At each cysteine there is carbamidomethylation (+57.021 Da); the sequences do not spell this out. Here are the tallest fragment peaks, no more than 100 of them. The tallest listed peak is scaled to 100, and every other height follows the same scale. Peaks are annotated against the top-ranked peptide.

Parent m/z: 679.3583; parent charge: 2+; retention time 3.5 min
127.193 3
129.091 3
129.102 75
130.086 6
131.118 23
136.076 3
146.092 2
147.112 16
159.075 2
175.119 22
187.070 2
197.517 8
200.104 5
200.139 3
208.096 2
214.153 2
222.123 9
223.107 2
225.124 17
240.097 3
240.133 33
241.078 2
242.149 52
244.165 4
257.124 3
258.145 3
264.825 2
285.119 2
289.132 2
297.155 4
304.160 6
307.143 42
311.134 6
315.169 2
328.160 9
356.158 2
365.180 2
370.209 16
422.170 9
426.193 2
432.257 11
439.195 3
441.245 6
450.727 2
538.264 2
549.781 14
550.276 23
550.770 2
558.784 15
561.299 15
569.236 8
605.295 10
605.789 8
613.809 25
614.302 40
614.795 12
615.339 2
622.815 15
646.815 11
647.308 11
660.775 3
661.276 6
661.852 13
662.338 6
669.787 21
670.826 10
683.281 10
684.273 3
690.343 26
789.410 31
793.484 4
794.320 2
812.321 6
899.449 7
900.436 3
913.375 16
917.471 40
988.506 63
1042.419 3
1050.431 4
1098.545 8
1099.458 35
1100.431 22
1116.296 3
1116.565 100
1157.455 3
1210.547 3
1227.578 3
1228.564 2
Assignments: 175.119 is y1 | 304.160 is y2 | 432.257 is y3 | 561.299 is y4 | 690.343 is y5 | 789.410 is y6 | 917.471 is y7 | 988.506 is y8 | 1116.565 is y9 | 558.784 is y9^2 | 622.815 is y10^2 | 242.149 is b2 | 370.209 is b3 | 441.245 is b4 | 900.436 is y7-17 | 450.727 is y7-17^2 | 1098.545 is y9-18 | 549.781 is y9-18^2 | 550.276 is y9-17^2 | 613.809 is y10-18^2 | 614.302 is y10-17^2 | 225.124 is b2-17 | 214.153 is a2 | 200.104 is int. QA | 240.133 is int. EK-18 | 257.124 is int. QQ | 258.145 is int. EK | 328.160 is int. QQA
Candidate peptides:
1) IQQAQVEEKER: very high
PTMs: none
Molecular formula: C56H96N18O21
Intensity explained: 55%
Cleavages seen: 10 of 10
Observed mass: 1356.702 Da

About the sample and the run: The proteins underwent trypsin digestion. The fragments were produced by HCD.